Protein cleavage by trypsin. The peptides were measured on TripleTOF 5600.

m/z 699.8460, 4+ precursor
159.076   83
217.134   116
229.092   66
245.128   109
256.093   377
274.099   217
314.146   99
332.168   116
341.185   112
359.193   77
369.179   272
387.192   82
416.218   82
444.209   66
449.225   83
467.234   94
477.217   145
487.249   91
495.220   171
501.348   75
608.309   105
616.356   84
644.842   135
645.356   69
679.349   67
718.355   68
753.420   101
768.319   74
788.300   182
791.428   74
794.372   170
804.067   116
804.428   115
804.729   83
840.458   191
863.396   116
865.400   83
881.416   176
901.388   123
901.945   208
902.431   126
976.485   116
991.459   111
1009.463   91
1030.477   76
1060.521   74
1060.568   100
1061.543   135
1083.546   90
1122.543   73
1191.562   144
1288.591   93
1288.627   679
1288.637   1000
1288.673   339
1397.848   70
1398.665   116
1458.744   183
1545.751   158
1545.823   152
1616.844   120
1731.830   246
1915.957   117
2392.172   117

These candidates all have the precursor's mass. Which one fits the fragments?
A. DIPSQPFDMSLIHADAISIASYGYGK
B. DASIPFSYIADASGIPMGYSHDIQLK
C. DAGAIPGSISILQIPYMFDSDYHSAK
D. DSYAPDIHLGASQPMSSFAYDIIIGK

(B)
Ion matches (b and y): 0 for A, 17 for B, 0 for C and 0 for D.

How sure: near certain, 99%
Fragment ions:
a2 159.076
internal-PF-CO 217.134
internal-PF 245.128
b3-H2O 256.093
b3 274.099
a4 359.193
b4-H2O 369.179
b4 387.192
y4 501.348
internal-PFSYI 608.309
y5 616.356
internal-PFSYIA 679.349
b7 718.355
y6 753.420
y22+++ 804.067
y7 840.458
b8-H2O 863.396
b8 881.416
y17++ 901.945
b9-H2O 976.485
y20++ 1083.546
y10 1191.562
y11 1288.637
y13 1458.744
y14 1545.751
y16 1731.830
y18 1915.957
y22-H2O 2392.172